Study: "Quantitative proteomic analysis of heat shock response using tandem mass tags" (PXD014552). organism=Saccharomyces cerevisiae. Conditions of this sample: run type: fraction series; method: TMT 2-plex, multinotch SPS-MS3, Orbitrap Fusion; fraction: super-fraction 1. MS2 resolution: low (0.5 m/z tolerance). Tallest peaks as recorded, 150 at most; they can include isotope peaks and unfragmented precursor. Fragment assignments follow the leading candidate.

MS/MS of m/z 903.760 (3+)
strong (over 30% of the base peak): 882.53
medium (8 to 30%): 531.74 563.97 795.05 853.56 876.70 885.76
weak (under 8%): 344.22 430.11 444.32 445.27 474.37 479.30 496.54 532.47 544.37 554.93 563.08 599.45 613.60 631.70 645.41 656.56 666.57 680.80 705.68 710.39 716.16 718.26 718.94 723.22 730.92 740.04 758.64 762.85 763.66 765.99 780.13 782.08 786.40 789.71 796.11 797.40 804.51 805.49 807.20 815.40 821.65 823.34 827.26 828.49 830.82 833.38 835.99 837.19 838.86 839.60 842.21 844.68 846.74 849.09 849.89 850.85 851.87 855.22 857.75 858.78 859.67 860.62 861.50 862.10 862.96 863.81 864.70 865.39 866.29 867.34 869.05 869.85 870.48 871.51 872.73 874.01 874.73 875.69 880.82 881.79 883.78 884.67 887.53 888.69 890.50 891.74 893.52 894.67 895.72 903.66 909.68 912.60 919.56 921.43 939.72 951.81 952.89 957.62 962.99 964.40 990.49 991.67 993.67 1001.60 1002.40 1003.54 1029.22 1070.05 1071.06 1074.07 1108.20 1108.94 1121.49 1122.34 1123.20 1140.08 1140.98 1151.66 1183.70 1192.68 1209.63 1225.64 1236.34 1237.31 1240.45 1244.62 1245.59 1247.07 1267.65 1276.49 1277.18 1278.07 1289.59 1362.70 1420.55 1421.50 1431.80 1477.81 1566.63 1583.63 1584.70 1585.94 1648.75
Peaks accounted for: none made
ID: none found